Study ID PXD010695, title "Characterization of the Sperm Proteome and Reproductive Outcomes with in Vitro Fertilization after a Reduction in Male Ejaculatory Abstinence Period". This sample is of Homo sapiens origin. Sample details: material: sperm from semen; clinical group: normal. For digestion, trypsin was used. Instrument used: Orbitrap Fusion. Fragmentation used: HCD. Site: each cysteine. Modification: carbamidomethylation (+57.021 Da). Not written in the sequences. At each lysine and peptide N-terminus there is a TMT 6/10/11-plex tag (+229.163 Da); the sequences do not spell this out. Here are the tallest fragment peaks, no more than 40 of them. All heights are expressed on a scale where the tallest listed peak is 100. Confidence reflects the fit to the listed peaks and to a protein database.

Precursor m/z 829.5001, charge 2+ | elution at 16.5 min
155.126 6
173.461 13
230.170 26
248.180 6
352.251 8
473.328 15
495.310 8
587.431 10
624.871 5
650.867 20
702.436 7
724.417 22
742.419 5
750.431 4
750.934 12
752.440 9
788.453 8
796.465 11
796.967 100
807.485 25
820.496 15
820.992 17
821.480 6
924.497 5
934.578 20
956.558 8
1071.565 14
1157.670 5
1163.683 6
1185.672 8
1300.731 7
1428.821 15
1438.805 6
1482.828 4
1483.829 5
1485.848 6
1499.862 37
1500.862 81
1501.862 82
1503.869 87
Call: KFAETQPK with a sodium ion in place of a proton (+21.982 Da); the site is not settled, about even
Labelled peaks:
- 230.170: whole tag
- 820.992: prec-H2O++ isotope
- 820.496: prec-H2O++
- 473.328: y2
- 1071.565: y7
- 587.431: b1
- 1185.672: b6
- 956.558: b4
- 702.436: y4
- 1157.670: a6
- 924.497: y6